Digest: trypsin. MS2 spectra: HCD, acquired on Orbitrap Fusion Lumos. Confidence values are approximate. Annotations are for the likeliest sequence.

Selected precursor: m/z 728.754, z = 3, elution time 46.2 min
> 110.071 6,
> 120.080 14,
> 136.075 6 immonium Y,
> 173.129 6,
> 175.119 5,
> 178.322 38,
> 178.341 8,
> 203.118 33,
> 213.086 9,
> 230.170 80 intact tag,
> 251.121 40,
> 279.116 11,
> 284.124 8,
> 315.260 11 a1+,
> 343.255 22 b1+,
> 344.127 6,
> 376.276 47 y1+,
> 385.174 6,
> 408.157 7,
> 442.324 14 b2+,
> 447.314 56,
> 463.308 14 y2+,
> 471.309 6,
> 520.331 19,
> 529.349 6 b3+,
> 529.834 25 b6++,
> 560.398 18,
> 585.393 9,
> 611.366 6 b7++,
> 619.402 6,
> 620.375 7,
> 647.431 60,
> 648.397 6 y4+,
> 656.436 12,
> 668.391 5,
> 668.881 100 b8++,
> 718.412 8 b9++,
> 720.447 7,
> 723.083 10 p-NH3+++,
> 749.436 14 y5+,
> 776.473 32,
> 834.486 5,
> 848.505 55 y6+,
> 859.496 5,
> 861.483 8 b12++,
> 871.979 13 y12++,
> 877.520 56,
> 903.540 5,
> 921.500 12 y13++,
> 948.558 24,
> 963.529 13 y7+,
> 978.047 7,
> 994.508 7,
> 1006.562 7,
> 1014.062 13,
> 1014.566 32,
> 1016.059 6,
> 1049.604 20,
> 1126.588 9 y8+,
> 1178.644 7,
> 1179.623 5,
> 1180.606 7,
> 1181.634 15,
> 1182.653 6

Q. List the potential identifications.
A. {"[+229.1629]-IVSGK[+229.1629]DYN[+0.9840]VTANSK[+229.1629]": "very high"}